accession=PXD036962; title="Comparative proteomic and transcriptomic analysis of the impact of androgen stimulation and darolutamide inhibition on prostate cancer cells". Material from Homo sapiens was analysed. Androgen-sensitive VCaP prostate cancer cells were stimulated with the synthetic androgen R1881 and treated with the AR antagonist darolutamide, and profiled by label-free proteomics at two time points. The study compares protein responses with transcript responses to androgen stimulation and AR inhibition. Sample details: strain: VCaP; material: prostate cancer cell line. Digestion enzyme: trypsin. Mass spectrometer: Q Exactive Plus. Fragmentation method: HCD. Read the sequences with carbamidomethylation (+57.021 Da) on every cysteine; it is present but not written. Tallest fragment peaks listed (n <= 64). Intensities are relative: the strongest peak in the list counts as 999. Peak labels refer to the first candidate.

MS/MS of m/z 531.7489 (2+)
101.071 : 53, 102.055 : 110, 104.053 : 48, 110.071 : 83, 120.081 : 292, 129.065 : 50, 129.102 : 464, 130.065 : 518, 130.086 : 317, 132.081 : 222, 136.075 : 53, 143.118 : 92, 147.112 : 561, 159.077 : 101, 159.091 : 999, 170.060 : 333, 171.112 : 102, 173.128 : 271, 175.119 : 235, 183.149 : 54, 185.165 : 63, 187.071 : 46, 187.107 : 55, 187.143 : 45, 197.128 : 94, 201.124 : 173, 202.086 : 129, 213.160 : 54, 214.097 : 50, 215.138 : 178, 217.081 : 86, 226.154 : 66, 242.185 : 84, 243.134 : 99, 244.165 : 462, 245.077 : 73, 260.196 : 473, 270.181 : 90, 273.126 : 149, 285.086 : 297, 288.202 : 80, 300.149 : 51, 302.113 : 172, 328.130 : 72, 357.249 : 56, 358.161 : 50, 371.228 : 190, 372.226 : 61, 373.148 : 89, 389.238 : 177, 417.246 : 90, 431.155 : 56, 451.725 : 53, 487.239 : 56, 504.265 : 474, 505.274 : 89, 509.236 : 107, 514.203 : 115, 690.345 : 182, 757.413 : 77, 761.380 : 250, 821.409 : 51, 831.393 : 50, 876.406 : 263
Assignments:
| m/z | ion |
|---|---|
| 102.055 | imm. E |
| 129.102 | y1-18 |
| 130.086 | y1-17 |
| 147.112 | y1 |
| 159.091 | imm. W |
| 242.185 | y2-18 |
| 260.196 | y2 |
| 302.113 | b2 |
| 358.161 | int N[Deamidated]EL |
| 371.228 | y3-18 |
| 373.148 | b3 |
| 389.238 | y3 |
| 431.155 | int WN[Deamidated]E |
| 487.239 | y4-17 |
| 504.265 | y4 |
| 690.345 | y5 |
| 761.380 | y6 |
| 876.406 | y7 |
Top hit: WDAWN[Deamidated]ELK 99%
Mass error: +1.4 ppm
Matched intensity: 47%
Bond coverage: 7 of 7
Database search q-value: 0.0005
Taxon: Homo sapiens
Order not shown by the fragments: none